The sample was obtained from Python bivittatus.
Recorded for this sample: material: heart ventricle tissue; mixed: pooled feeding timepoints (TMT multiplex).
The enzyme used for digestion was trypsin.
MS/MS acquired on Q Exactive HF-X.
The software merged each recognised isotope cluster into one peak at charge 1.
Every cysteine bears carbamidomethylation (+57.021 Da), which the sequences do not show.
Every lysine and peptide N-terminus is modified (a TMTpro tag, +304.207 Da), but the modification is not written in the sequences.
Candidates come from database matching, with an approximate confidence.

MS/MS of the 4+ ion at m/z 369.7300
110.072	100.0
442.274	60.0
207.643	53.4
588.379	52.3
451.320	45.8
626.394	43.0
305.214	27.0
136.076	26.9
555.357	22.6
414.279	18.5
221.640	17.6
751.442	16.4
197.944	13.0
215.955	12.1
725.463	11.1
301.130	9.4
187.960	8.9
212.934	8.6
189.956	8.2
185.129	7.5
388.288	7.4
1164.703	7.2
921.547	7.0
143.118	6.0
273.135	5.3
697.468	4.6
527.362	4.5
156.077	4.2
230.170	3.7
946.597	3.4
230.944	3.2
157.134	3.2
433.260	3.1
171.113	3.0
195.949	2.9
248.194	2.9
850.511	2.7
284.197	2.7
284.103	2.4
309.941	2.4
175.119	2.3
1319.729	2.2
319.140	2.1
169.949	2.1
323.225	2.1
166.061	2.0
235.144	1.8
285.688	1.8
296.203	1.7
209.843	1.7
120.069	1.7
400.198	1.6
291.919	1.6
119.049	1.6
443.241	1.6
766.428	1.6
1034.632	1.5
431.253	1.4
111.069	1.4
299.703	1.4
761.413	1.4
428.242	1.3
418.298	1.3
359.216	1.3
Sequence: HIAVYHK
Probability: 99%
PTMs: only the fixed ones | Molecular formula: C57[13C]14H112N14[15N]4O15 | Precursor error: +0.2 ppm | Share of listed intensity explained: 73% | Cleavages seen: 6 of 6 | From protein: carnitine O-palmitoyltransferase (CPT1A, A0A9F2NW65) | Position in protein: 333-339 | Precursor neutral mass: 1474.891 Da | Order not fixed by the main ion series: none
Annotation: immonium H at 110.072; b1+ at 442.274; y2+ at 588.379; y1+ at 451.320; b3+ at 626.394; intact tag at 305.214; immonium Y at 136.076; b2+ at 555.357; a1+ at 414.279; b1++ at 221.640; y3+ at 751.442; b4+ at 725.463; int. YH at 301.130; int. IA at 185.129; y5+ at 921.547; int. AV-CO at 143.118; int. YH-CO at 273.135; a4+ at 697.468; a2+ at 527.362; int. IA-CO at 157.134; int. AV at 171.113; y4+ at 850.511; int. IAV at 284.197; int. VYH at 400.198; y6+ at 1034.632